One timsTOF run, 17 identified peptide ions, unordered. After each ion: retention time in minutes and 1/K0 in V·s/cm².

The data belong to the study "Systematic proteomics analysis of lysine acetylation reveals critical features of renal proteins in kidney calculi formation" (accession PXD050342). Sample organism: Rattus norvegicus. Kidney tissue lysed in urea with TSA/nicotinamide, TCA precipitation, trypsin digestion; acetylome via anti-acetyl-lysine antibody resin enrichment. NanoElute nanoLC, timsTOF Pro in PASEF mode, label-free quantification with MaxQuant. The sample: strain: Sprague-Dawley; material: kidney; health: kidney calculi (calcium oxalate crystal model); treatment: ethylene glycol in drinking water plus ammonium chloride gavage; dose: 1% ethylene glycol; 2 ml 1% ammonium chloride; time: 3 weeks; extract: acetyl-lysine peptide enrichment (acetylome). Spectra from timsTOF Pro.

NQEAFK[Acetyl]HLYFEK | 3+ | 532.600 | 32.2 min | 0.869
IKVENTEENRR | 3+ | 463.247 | 7.5 min | 0.794
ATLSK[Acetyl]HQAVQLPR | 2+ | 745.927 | 21.3 min | 1.073
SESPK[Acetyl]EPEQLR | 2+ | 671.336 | 15.3 min | 0.940
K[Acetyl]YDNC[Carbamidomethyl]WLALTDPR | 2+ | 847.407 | 46.1 min | 1.099
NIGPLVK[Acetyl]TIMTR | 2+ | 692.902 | 47.8 min | 0.996
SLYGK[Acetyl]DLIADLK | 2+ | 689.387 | 48.8 min | 1.021
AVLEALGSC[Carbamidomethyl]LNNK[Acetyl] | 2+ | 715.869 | 44.2 min | 1.032
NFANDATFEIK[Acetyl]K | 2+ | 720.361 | 34.3 min | 1.016
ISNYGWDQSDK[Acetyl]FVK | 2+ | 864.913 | 36.5 min | 1.105
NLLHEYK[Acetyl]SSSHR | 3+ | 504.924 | 14.1 min | 0.814
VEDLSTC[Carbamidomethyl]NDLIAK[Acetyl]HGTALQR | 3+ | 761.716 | 31.2 min | 0.986
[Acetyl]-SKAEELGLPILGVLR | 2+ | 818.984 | 54.7 min | 1.106
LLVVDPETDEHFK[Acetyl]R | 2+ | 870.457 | 33.4 min | 1.144
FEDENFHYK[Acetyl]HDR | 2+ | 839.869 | 14.3 min | 1.083
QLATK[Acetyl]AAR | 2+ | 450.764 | 16.1 min | 0.808
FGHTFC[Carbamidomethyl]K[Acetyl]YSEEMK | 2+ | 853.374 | 23.5 min | 1.104